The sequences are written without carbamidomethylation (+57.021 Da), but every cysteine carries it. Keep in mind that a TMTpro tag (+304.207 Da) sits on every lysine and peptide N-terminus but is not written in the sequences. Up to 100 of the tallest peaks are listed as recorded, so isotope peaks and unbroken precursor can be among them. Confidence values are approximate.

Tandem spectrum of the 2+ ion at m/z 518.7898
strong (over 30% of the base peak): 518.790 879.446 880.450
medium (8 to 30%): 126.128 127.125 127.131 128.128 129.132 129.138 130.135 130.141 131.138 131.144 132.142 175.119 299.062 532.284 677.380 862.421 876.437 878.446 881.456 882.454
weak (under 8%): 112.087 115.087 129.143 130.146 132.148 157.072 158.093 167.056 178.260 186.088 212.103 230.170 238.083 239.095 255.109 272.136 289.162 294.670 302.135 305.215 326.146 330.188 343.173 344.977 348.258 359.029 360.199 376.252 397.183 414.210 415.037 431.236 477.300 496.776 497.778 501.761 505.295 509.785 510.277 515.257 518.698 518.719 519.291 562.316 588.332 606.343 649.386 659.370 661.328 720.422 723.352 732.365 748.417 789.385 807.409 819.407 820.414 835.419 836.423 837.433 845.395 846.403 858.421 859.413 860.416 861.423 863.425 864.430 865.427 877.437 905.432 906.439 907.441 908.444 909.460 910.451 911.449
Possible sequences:
1. AETAANR - 0.99
Chemical formula: C36[13C]7H74N12[15N]2O15; Monoisotopic mass: 1035.5634 Da; Matched intensity: 59%; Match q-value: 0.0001; Measured neutral mass: 1035.565 Da
Marked peaks:
ion	m/z
parent++	518.790
tag reporter	130.135
tag reporter	130.141
tag reporter	129.138
tag reporter	129.132
y1	175.119
tag reporter	127.125
tag reporter	126.128
tag reporter	131.138
tag reporter	132.142
y5	532.284
tag reporter	128.128
b4	677.380
tag reporter	127.131
tag reporter	131.144
tag reporter	132.148
b5	748.417
b3	606.343
b2	505.295
y2-NH3	272.136
parent-NH3++	510.277
b1	376.252
y6	661.328
y1-NH3	158.093
parent-H2O++	509.785
parent++ iso1	519.291
b3-H2O	588.332
y4	431.236
y3-NH3	343.173
immonium R-NH3	112.087
a4	649.386
y3	360.199
b4-H2O	659.370
y2	289.162
y5-NH3	515.257
cleaved tag	305.215
a1	348.258
a5	720.422
a2	477.300
int(ETA)	302.135
y4-NH3	414.210
tag reporter	129.143
tag reporter	130.146

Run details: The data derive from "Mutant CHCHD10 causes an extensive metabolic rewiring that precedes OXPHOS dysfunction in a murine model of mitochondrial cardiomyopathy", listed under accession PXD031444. The biological material was derived from Mus musculus. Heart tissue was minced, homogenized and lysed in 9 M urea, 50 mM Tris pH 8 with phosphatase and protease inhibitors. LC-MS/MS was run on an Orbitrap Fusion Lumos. Sample conditions: material: heart. The sample was digested using trypsin. Fragmentation was carried out by HCD, with Orbitrap Fusion Lumos as the instrument.